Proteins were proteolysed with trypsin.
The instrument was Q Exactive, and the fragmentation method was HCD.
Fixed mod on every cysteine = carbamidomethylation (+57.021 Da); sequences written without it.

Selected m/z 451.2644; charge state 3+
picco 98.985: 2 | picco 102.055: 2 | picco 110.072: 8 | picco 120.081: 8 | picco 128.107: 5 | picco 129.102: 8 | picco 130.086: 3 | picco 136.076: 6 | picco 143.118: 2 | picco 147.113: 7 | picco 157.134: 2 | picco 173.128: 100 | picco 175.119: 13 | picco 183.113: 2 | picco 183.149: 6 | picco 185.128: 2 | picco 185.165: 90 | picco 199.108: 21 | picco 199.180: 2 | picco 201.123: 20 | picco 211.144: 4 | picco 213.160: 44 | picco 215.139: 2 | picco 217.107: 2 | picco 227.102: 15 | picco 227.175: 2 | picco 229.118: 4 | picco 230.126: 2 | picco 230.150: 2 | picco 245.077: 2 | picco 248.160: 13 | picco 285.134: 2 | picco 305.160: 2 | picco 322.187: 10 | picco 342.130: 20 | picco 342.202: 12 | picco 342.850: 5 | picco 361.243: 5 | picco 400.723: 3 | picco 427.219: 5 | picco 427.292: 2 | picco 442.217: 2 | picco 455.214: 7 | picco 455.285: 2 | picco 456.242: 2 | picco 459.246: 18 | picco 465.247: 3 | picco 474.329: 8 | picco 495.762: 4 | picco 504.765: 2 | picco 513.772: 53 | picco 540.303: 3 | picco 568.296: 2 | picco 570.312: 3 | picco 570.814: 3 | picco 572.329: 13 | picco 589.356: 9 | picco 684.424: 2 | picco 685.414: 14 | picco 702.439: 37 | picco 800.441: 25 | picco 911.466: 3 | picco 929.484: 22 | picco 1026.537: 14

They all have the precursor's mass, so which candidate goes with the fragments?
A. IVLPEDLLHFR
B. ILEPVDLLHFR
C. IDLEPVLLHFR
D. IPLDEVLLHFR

IVLPEDLLHFR, choice A.

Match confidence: confident, 99%
Labelled peaks: [(102.055, "imm. E"), (110.072, "imm. H"), (120.081, "imm. F"), (175.119, "y1"), (183.149, "internal LP-CO"), (185.165, "a2"), (199.108, "internal PE-CO"), (199.180, "internal LL-CO"), (201.123, "internal DL-CO"), (211.144, "internal LP"), (213.160, "b2"), (227.102, "internal PE"), (227.175, "internal LL"), (229.118, "internal DL"), (230.126, "y3^2"), (245.077, "internal ED"), (285.134, "internal HF"), (305.160, "y2-NH3"), (322.187, "y2"), (342.130, "internal PED"), (342.202, "internal DLL"), (342.850, "y8^3"), (400.723, "y6^2"), (442.217, "y3-NH3"), (455.214, "internal LPED"), (456.242, "y7-H2O^2"), (459.246, "y3"), (465.247, "y7^2"), (504.765, "y8-H2O^2"), (513.772, "y8^2"), (568.296, "internal PEDLL"), (570.312, "y9^2"), (570.814, "y9^2 13C"), (572.329, "y4"), (685.414, "y5"), (800.441, "y6"), (911.466, "y7-H2O"), (929.484, "y7"), (1026.537, "y8")]